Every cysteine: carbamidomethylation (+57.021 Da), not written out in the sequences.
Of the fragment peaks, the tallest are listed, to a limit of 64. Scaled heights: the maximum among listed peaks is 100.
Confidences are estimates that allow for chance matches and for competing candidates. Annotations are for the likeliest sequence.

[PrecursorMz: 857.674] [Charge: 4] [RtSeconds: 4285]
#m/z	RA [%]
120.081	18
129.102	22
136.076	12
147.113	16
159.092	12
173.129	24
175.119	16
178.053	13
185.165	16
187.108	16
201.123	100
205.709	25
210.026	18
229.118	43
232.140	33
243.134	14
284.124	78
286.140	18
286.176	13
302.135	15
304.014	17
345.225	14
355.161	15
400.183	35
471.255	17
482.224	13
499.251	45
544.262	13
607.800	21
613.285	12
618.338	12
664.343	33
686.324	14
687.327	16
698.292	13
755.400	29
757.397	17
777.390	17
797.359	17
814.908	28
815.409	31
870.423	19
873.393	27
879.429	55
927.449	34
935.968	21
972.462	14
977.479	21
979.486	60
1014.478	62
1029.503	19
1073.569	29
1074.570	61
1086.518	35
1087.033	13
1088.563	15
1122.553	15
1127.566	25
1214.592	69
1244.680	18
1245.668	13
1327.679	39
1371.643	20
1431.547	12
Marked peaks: a2 at 201.123; internal-DVS-18 at 284.124; y11 at 1214.592; y9 at 1014.478; y18^2 at 979.486; y16^2 at 879.429; b5 at 499.251; b2 at 229.118; y12 at 1327.679; b4 at 400.183; y8 at 927.449; y12^2 at 664.343; y2 at 232.140; y15^2 M+1 at 815.409; y6 at 755.400; y15^2 at 814.908; y10 at 1127.566; y17^2 at 935.968; y11^2 at 607.800; b14 at 1371.643; y7 at 870.423; b3 at 286.140; a5 at 471.255; y14^2 at 757.397; y1 at 175.119; internal-VS at 187.108; internal-DVS at 302.135; y3 at 345.225; b14^2 at 686.324; internal-IE at 243.134; b5-17 at 482.224; y5 at 618.338
First choice: DLGNVTADKDGVADVSIEDSVISLSGDHCIIGR (99%)
Elemental formula: C142H235N41O55S | Calculated monoisotopic mass: 3426.6573 Da | From protein: Superoxide dismutase [Cu-Zn] (SOD1, P00441) | Species: Homo sapiens | Neutral mass: 3426.667 Da | Specificity: one end was not made by the enzyme | Order taken from the database: D1-L2, T6-D14, S20-V21, C29-I30

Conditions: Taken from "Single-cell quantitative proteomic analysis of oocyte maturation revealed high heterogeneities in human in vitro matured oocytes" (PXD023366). Sample from Homo sapiens. Single-cell label-free proteomics compared human oocytes at the germinal vesicle (immature) stage with metaphase II oocytes matured in vitro or in vivo, to describe protein changes during maturation and heterogeneity of in vitro matured oocytes. Several oocytes were often taken from the same donor. Protease used: trypsin. Spectra were acquired by HCD fragmentation; the instrument was Q Exactive HF.